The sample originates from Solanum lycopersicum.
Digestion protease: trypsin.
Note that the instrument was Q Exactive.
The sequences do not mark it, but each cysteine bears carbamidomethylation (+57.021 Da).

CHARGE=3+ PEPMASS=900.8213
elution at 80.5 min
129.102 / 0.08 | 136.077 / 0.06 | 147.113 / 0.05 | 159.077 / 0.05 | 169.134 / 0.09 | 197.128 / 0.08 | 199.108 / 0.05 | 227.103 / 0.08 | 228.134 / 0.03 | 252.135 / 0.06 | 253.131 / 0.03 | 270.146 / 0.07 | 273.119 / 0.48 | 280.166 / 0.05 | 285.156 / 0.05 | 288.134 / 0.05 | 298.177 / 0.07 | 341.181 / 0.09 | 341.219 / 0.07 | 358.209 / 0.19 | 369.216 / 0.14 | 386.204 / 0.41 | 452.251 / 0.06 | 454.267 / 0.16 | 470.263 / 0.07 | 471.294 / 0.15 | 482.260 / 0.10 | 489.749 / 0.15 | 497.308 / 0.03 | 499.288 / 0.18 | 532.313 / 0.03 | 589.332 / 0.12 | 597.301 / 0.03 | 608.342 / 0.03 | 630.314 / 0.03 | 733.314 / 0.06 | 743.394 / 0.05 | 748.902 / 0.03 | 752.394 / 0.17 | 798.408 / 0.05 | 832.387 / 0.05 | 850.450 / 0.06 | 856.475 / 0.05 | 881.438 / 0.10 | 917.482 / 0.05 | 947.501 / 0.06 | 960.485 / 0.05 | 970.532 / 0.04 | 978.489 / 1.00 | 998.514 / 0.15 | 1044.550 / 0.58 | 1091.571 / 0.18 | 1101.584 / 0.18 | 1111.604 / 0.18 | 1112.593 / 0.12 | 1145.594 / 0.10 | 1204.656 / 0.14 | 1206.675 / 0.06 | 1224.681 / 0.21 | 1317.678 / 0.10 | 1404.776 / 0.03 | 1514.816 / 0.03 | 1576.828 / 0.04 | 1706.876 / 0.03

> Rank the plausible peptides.
TGNLIPTAVKEGDTVLLPEYGGTQVK [near certain]

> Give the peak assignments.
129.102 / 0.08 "y1-H2O+" | 136.077 / 0.06 "immonium Y" | 147.113 / 0.05 "y1+" | 159.077 / 0.05 "b2+" | 169.134 / 0.09 "n/a" | 197.128 / 0.08 "n/a" | 199.108 / 0.05 "int. PT" | 227.103 / 0.08 "int. PE" | 228.134 / 0.03 "int. NL" | 252.135 / 0.06 "int. PTA-H2O" | 253.131 / 0.03 "n/a" | 270.146 / 0.07 "int. PTA" | 273.119 / 0.48 "b3+" | 280.166 / 0.05 "n/a" | 285.156 / 0.05 "int. GNL" | 288.134 / 0.05 "n/a" | 298.177 / 0.07 "n/a" | 341.181 / 0.09 "n/a" | 341.219 / 0.07 "int. NLI" | 358.209 / 0.19 "a4+" | 369.216 / 0.14 "int. PTAV" | 386.204 / 0.41 "b4+" | 452.251 / 0.06 "n/a" | 454.267 / 0.16 "n/a" | 470.263 / 0.07 "n/a" | 471.294 / 0.15 "a5+" | 482.260 / 0.10 "b5-NH3+" | 489.749 / 0.15 "y9++" | 497.308 / 0.03 "int. PTAVK" | 499.288 / 0.18 "b5+" | 532.313 / 0.03 "y5+" | 589.332 / 0.12 "y6+" | 597.301 / 0.03 "n/a" | 608.342 / 0.03 "n/a" | 630.314 / 0.03 "n/a" | 733.314 / 0.06 "n/a" | 743.394 / 0.05 "n/a" | 748.902 / 0.03 "b15++" | 752.394 / 0.17 "y7+" | 798.408 / 0.05 "n/a" | 832.387 / 0.05 "n/a" | 850.450 / 0.06 "n/a" | 856.475 / 0.05 "n/a" | 881.438 / 0.10 "y8+" | 917.482 / 0.05 "y17++" | 947.501 / 0.06 "n/a" | 960.485 / 0.05 "y9-H2O+" | 970.532 / 0.04 "n/a" | 978.489 / 1.00 "y9+" | 998.514 / 0.15 "n/a" | 1044.550 / 0.58 "y20-NH3++" | 1091.571 / 0.18 "y10+" | 1101.584 / 0.18 "y21++" | 1111.604 / 0.18 "n/a" | 1112.593 / 0.12 "n/a" | 1145.594 / 0.10 "n/a" | 1204.656 / 0.14 "y11+" | 1206.675 / 0.06 "n/a" | 1224.681 / 0.21 "n/a" | 1317.678 / 0.10 "n/a" | 1404.776 / 0.03 "y13+" | 1514.816 / 0.03 "n/a" | 1576.828 / 0.04 "y15+" | 1706.876 / 0.03 "n/a"